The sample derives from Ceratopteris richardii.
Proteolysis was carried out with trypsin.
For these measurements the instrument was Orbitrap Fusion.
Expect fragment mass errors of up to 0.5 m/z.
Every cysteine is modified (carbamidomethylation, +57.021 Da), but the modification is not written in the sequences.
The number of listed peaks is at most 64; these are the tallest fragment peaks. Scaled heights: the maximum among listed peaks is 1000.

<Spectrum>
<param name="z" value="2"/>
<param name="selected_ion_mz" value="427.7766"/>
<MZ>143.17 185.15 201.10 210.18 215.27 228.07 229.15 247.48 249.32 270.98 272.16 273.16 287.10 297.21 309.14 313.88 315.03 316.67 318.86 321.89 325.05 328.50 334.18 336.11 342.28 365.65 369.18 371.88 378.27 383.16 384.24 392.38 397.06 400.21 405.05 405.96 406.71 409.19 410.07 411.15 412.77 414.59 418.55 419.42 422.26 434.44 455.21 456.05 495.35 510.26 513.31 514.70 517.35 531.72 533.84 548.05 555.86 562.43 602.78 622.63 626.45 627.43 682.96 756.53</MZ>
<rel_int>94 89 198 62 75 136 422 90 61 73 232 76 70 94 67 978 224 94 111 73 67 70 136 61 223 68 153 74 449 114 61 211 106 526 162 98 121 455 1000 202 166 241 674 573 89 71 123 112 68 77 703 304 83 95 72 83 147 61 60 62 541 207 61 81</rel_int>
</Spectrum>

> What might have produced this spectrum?
  VELLKPR - 0.99

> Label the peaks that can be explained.
201.10 -> a2; 229.15 -> b2; 272.16 -> y2; 313.88 -> y5^2+; 342.28 -> b3; 378.27 -> y6^2+; 400.21 -> y3; 418.55 -> precursor-H2O^2+; 455.21 -> b4; 495.35 -> y4-H2O; 513.31 -> y4; 626.45 -> y5; 627.43 -> y5 M+1

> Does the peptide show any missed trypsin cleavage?
Count: 0.

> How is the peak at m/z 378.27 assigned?
It is y6^2+ at m/z 378.27: the last 6 residues (ELLKPR), charge 2+.

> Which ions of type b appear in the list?
b2, b3 and b4.

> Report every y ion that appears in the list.
y2, y3, y4, y5 and y6.